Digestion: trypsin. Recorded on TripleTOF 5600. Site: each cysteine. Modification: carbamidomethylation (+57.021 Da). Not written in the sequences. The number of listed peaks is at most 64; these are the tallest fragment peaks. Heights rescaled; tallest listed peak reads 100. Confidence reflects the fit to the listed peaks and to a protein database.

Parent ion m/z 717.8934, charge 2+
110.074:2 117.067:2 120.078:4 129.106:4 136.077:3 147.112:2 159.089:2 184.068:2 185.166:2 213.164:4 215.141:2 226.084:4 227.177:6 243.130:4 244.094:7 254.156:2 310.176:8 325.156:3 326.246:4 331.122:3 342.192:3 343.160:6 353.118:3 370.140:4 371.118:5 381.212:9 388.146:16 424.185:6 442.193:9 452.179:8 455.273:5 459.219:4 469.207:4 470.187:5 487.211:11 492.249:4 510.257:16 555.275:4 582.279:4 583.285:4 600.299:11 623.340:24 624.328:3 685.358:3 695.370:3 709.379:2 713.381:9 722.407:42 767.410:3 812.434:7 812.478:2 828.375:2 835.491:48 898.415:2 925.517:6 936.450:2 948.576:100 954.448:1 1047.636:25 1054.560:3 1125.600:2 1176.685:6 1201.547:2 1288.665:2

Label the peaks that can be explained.
117.067 a2; 136.077 immonium Y; 147.112 y1; 227.177 internal LL; 244.094 internal NE; 310.176 y2; 326.246 internal VLL; 331.122 internal SNE; 343.160 internal NEV; 370.140 b4-H2O; 371.118 b4-NH3; 381.212 y3; 388.146 b4; 459.219 a5; 469.207 b5-H2O; 470.187 b5-NH3; 487.211 b5; 492.249 y4-H2O; 510.257 y4; 582.279 b6-H2O; 600.299 b6; 623.340 y5; 695.370 b7-H2O; 709.379 parent-NH3++; 713.381 b7; 722.407 y6; 835.491 y7; 948.576 y8; 1047.636 y9; 1125.600 b11; 1176.685 y10; 1288.665 b12

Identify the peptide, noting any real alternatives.
- GSNEVLLVIEAYK (confidence 0.99)

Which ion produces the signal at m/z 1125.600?
The ion at m/z 1125.600 is b11, corresponding to the first 11 residues (GSNEVLLVIEA), charge 1+.